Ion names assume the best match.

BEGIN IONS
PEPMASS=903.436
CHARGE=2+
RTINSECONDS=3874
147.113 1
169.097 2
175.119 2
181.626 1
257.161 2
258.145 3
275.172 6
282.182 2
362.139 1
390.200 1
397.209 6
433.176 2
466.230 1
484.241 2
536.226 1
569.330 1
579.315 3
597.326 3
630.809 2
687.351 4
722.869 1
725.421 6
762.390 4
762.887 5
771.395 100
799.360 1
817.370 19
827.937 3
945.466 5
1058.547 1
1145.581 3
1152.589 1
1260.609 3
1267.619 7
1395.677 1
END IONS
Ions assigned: y1 +K 147.113, y2 +Q 275.172, y3 +D 390.200, y7 817.370, y8 +K 945.466, y9 +L 1058.547, y10 +S 1145.581, y11 +D 1260.609, y11^2 630.809, y12^2 +L 687.351, y13^2 +A 722.869, y14^2 +P 771.395, y15^2 +I 827.937, b3 +C(triox)IP 362.139, b4 +A 433.176, y2-18 257.161, y2-17 258.145, y7-18 799.360, y14-18^2 762.390, y14-17^2 762.887, int(PA) 169.097, int(IPA) 282.182, int(PALD) 397.209, int(PALDS) 484.241, int(PALDSL) 597.326
Putative IDs:
1) C(triox)IPALDSLKPSNEDQK - fairly high
Mods: trioxidation on C1 | Calculated mass: 1804.8513 Da | Backbone bonds with an ion: 12 of 15 | Neutral mass: 1804.857 Da | Residues whose order the peaks leave open: P10-E13

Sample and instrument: The analysed material came from Cricetulus griseus. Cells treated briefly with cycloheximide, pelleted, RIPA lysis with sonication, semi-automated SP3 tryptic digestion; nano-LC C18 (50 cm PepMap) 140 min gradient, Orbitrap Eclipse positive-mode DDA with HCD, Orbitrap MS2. Recorded for this sample: strain: CHO-K1GS (non-antibody producing); material: cell pellet; medium: CD FortiCHO with 4 mM L-glutamine; treatment: cycloheximide before harvest; dose: 100 µg/ml for 5 min; time: 96 h (exponential phase). Digested with trypsin. Fragment spectra were generated by HCD and measured on Orbitrap Eclipse.